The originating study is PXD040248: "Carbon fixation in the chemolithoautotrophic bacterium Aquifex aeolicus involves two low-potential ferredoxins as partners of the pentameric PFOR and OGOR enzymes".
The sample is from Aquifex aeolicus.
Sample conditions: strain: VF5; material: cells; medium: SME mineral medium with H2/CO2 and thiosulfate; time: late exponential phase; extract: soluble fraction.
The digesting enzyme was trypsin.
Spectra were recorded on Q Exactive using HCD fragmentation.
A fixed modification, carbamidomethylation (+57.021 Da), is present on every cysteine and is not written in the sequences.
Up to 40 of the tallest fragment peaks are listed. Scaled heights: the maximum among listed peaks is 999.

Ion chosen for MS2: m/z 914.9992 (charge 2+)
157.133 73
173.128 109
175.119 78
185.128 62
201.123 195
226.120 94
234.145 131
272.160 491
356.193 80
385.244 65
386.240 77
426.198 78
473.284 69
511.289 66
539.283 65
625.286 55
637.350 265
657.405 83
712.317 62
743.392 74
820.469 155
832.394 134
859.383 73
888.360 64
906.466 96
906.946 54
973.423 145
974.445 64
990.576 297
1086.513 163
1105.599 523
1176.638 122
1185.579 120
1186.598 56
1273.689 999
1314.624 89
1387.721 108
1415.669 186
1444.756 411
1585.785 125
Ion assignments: 175.119 = y1 +R, 473.284 = y4 +QVA, 657.405 = y6 +AL, 820.469 = y7 +Y, 990.576 = y9 +GI, 1105.599 = y10 +D, 1176.638 = y11 +A, 1273.689 = y12 +P, 637.350 = y12 2+, 1387.721 = y13 +N, 1444.756 = y14 +G, 201.123 = b2 +SI, 272.160 = b3 +A, 385.244 = b4 +I, 539.283 = b6-NH3, 173.128 = a2, 157.133 = int(IA-CO), 185.128 = int(IA), 356.193 = int(AIGN)
Peptide: SIAIGNPADGIYALQVAR
Posterior probability: 0.99
Chemical formula: C81H133N23O25
Monoisotopic mass: 1827.9843 Da
Precursor mass error: -0.2 ppm
Bonds covered: 12 of 17
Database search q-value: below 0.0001
Source protein: Threonine synthase (thrC1, O66864)
Position in protein: 297-314
Protein's organism: Aquifex aeolicus
Stretches of unproven order: S1-I2, G10-I11, A13-L14, Q15-A17